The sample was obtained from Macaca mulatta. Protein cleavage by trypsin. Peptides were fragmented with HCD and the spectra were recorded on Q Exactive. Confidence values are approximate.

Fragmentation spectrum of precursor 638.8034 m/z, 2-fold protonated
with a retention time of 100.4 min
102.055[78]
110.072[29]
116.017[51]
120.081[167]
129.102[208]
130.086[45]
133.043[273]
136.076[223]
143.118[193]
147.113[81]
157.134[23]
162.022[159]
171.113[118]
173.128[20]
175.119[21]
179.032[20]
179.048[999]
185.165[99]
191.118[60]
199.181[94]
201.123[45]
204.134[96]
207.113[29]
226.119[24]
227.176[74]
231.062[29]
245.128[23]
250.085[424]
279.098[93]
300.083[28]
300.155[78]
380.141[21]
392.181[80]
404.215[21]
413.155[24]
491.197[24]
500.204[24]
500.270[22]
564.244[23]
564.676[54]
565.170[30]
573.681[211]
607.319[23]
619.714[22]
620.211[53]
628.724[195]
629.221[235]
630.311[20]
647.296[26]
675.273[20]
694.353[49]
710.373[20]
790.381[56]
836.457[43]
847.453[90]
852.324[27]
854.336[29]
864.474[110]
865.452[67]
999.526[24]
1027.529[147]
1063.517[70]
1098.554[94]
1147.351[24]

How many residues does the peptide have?
12 residues long.

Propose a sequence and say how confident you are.
GLELGHSGLYAC(cam) (high, 99%)

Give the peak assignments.
imm. E at 102.055, imm. H at 110.072, imm. C(cam) at 133.043, imm. Y at 136.076, a2+ at 143.118, b2+ at 171.113, y1+ at 179.048, y2+ at 250.085, b3+ at 300.155, b6+ at 607.319, b7+ at 694.353, a10+ at 999.526, b10+ at 1027.529, b11+ at 1098.554

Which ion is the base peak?
m/z 179.048 is labelled y1+, which refers to the last residue (C), charge 1+.

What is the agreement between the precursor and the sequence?
The theoretical m/z is 638.8032, which gives an error of +0.4 ppm.

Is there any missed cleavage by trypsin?
None.

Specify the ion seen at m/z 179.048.
The peak at m/z 179.048 belongs to y1+, i.e. the last residue (C), charge 1+.